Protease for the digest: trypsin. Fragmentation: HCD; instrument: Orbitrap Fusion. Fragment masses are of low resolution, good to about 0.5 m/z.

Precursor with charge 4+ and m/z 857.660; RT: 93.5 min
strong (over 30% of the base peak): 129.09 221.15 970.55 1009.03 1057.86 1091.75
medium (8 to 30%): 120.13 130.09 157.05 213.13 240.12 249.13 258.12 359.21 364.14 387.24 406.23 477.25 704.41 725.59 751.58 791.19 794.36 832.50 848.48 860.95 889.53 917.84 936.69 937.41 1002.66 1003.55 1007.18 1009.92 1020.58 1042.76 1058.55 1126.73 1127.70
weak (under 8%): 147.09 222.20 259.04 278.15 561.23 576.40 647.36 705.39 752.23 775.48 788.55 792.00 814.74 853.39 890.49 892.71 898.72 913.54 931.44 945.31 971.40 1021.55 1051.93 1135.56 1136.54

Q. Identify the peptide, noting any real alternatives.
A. GVTFDTGGISIKPAAGMEDMKWDMGGAGAVAGAMK (high, 99%)

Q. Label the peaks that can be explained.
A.
120.13	immonium F
129.09	a2 or y1-H2O
147.09	y1
157.05	b2
240.12	b3-H2O
258.12	b3
278.15	y2
387.24	b4-H2O
406.23	y4
477.25	y5
576.40	y6
647.36	y7
704.41	y8
705.39	y8 isotope
725.59	y15 2+
751.58	y23 3+
775.48	y9
832.50	y10
848.48	b9
860.95	y26 3+
889.53	y11
890.49	y11 isotope
917.84	y28 3+
936.69	y29 3+
970.55	y30 3+
1007.18	y20 2+
1020.58	y12 or a11
1042.76	y21 2+
1057.86	y32 3+
1126.73	y23 2+
1135.56	y13
1136.54	y13 isotope

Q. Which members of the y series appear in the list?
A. y1, y2, y4, y5, y6, y7, y8, y9, y10, y11, y13, y15, y20, y21, y23, y26, y28, y29, y30 and y32.

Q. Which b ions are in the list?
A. b2, b3 and b9.

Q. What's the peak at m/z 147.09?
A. What appears at m/z 147.09 is y1, namely the last residue (K), charge 1+.

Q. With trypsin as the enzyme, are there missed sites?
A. 1, C-terminal to K21.